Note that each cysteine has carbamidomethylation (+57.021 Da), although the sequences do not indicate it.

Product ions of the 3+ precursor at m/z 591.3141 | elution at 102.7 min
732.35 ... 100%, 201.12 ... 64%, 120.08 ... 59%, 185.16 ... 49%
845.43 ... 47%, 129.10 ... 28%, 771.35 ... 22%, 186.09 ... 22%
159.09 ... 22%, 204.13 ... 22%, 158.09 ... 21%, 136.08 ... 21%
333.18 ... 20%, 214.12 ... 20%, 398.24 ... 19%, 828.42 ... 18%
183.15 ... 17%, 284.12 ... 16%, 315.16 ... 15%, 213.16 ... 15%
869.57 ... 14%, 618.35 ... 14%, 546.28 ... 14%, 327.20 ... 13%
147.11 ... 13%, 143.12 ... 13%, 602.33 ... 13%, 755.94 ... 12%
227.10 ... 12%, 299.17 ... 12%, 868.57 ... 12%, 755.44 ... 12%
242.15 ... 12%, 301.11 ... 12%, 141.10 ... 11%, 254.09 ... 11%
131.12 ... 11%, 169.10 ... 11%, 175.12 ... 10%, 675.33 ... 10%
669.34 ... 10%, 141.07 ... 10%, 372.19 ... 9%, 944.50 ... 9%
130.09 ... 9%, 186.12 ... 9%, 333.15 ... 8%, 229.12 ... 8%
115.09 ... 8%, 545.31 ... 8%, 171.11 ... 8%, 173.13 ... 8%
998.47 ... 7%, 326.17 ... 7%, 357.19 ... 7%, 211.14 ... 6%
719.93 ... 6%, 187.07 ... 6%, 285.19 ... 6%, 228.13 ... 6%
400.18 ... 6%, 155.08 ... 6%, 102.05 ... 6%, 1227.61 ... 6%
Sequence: VINAFGPEVIGENVEGK
P(correct): 99%
Calculated monoisotopic mass: 1770.9152 Da
Share of listed intensity explained: 72%
Backbone bonds with an ion: 13 of 16
Observed mass: 1770.920 Da
Order not shown by the fragments: V1-I2, P7-E8, N13-V14
Annotation: 102.05 is Imm-E; 120.08 is Imm-F; 129.10 is y_1-H2O+; 130.09 is y_1-NH3+; 143.12 is int(IG-CO); 147.11 is y_1+; 155.08 is int(GP); 158.09 is int(NA-CO); 171.11 is int(IG); 185.16 is a_2+; 186.09 is int(NA); 186.12 is y_2-H2O+; 187.07 is int(GE); 201.12 is int(EV-CO); 204.13 is y_2+; 213.16 is b_2+; 214.12 is int(NV); 227.10 is int(PE); 228.13 is int(IN); 229.12 is int(EV); 284.12 is int(GPE); 299.17 is int(INA); 301.11 is int(GEN); 315.16 is y_3-H2O+; 326.17 is int(PEV); 327.20 is b_3+; 333.15 is int(NAF); 333.18 is y_3+; 398.24 is b_4+; 400.18 is int(GENV); 545.31 is b_5+; 546.28 is y_5+; 602.33 is b_6+; 675.33 is y_6+; 732.35 is y_7+; 828.42 is b_8+; 845.43 is y_8+; 944.50 is y_9+; 1227.61 is y_12+

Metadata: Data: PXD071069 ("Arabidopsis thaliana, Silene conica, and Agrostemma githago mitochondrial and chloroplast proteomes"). The study asks how loss of mitochondrial tRNA and ribosomal protein genes has reshaped the mitochondrial translation machinery, by comparing proteomes of purified mitochondria, purified chloroplasts and total leaf tissue across flowering plants with different mitochondrial gene content. Two biological replicates were taken per species and sample type. This subset holds the Arabidopsis thaliana purified chloroplast replicates. Experimental condition: organism: Arabidopsis thaliana; strain: Col-0; material: purified chloroplasts from rosette leaves; time: about 9 weeks after sowing; medium: potting mix, short day (10 h light); extract: PreOmics iST lysis, S-trap tryptic digest. The peptides come from proteins digested with trypsin. Acquisition: HCD on Q Exactive HF.